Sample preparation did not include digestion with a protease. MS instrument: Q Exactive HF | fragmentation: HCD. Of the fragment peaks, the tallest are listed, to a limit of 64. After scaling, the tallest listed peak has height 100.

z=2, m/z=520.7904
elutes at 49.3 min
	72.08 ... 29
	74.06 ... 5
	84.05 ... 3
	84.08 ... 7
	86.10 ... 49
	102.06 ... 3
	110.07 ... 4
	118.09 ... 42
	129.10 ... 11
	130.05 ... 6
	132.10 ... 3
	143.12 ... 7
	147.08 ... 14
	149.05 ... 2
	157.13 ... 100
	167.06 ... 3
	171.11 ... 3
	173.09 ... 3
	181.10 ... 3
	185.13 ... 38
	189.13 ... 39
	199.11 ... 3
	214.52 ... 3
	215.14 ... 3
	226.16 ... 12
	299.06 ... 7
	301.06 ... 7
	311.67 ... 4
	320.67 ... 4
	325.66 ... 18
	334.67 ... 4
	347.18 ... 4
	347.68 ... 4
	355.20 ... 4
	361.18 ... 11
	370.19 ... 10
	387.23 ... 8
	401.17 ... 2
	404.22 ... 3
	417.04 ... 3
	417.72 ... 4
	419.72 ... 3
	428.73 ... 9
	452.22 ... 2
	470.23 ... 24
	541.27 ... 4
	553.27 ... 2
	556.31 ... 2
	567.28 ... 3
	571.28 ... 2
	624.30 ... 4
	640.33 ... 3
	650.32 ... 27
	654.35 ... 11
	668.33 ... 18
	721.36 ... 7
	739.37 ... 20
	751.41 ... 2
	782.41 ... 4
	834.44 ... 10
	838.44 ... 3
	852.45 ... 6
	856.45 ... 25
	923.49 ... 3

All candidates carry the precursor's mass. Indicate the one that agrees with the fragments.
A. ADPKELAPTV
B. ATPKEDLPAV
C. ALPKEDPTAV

C = ALPKEDPTAV.

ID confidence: 0.99
Assigned peaks: 118.09 -> y1 | 189.13 -> y2 | 387.23 -> y4 | 856.45 -> y8 | 428.73 -> y8 2+ | 185.13 -> b2 | 654.35 -> b6 | 751.41 -> b7 | 852.45 -> b8 | 923.49 -> b9 | 171.11 -> y2-H2O | 838.44 -> y8-H2O | 419.72 -> y8-H2O 2+ | 834.44 -> b8-H2O | 417.72 -> b8-H2O 2+ | 157.13 -> a2 | 173.09 -> int. TA | 181.10 -> int. PT-H2O | 199.11 -> int. PT | 226.16 -> int. PK | 355.20 -> int. PKE | 470.23 -> int. PKED | 567.28 -> int. PKEDP | 668.33 -> int. PKEDPT | 72.08 -> V immonium | 74.06 -> T immonium | 84.05 -> E-H2O immonium | 84.08 -> K-NH3 immonium | 86.10 -> L/I immonium | 102.06 -> E immonium